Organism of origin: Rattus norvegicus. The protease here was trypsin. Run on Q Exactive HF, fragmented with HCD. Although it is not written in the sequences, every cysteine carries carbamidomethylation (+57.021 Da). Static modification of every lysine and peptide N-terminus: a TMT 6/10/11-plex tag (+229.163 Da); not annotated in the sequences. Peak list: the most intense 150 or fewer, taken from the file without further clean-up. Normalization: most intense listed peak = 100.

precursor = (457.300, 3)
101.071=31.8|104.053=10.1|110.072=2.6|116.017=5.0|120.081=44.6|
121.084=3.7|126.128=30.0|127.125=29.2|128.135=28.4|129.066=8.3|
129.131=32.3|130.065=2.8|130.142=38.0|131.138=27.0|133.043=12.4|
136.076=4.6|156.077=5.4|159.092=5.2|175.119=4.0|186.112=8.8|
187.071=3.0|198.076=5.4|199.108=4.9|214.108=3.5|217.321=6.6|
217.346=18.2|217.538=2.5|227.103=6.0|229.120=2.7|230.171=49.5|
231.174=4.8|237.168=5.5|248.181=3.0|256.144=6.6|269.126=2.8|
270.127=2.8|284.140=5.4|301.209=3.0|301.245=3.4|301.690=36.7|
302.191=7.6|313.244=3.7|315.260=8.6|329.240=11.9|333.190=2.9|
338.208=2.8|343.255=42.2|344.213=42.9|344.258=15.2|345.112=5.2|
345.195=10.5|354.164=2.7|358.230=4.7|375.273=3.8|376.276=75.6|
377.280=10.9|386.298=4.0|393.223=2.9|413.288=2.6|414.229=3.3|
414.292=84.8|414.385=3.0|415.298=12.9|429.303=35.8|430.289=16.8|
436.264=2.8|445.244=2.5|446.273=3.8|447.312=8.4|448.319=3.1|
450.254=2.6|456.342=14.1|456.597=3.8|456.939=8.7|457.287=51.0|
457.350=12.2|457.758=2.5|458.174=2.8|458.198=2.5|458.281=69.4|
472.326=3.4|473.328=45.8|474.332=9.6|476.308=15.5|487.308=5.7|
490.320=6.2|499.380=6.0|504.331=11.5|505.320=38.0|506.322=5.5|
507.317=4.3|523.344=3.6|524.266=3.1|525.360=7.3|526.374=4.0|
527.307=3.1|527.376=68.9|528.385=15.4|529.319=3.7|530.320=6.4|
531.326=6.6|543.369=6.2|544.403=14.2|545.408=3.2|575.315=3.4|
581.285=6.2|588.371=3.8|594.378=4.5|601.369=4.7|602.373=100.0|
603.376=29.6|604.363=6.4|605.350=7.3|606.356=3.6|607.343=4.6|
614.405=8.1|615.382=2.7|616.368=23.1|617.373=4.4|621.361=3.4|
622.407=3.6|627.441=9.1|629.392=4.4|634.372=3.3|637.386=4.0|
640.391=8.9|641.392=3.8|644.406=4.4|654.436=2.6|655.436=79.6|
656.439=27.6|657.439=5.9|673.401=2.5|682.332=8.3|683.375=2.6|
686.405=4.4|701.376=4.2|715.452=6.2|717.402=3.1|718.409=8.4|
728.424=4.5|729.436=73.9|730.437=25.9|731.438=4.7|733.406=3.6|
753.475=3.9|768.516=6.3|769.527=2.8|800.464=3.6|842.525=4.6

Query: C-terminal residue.
Lysine [K].

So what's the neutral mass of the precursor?
Multiplying (m/z − 1.00728) by 3 gives a neutral mass of 1368.878 Da.

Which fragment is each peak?
mz,ion
376.276,y1 +K
505.320,y2 +E
602.373,y3 +P
301.690,y3^2
715.452,y4 +L
358.230,y4^2
343.255,b1 +L
414.292,b2 +A
527.376,b3 +I
655.436,b4 +Q
768.516,b5 +L
487.308,y2-H2O
315.260,a1
386.298,a2
499.380,a3
627.441,a4
199.108,int(PE-CO)
227.103,int(PE)
101.071,imm. Q
230.171,whole tag
126.128,reporter
127.125,reporter
128.135,reporter
129.131,reporter
130.142,reporter
131.138,reporter
231.174,whole tag 13C
302.191,y3^2 13C
344.258,b1 13C
377.280,y1 13C
415.298,b2 13C
506.322,y2 13C
528.385,b3 13C
603.376,y3 13C
656.439,b4 13C
657.439,b4 13C2
769.527,b5 13C

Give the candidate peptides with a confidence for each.
LAIQLPEK [99%]

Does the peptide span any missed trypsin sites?
Missed cleavages: none.

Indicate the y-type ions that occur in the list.
y1, y2, y3 and y4.

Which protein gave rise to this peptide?
Intraflagellar transport protein 122 homolog (Ift122, A0ABK0LHF1), residues 412 to 419.